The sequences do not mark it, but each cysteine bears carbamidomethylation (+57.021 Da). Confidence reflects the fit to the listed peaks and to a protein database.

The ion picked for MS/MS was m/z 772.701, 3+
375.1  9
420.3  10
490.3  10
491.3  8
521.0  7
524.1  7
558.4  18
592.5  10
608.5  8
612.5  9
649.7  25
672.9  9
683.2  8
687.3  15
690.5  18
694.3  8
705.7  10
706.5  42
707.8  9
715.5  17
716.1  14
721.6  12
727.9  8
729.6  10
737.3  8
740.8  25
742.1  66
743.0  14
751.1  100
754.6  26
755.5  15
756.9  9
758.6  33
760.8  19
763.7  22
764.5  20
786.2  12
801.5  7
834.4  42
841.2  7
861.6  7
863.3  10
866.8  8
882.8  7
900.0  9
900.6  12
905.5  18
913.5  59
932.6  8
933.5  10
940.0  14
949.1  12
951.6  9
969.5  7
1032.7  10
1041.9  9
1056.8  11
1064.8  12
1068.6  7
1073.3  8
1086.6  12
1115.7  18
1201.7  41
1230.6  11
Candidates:
  (carb)-EDHVYVNSVDPLAQGGTAWSK 0.70
  another sequence or form 0.30
Labelled peaks: 420.3 = y3 | 558.4 = y11++ | 592.5 = y5 or b10-H2O++ | 687.3 = b5 | 706.5 = y7 | 742.1 = b13++ | 834.4 = y8 or b15++ | 863.3 = b16++ | 900.6 = b7 | 905.5 = y9 | 913.5 = b17++ | 949.1 = b18++ | 969.5 = b8-H2O | 1068.6 = b9-H2O | 1086.6 = b9 | 1115.7 = y11 | 1201.7 = b10 | 1230.6 = y12

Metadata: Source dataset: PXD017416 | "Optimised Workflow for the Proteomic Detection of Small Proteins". The sample was taken from Bacillus subtilis subsp. subtilis str. 168. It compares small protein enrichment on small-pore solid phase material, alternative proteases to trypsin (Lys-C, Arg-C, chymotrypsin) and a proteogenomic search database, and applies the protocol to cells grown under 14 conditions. The sample: strain: 168 trp+; material: cells; extract: Lys-C digest; method: LTQ Orbitrap Elite, CID. Digest: trypsin. Fragmentation | CID. Fragment tolerance: 0.5 m/z.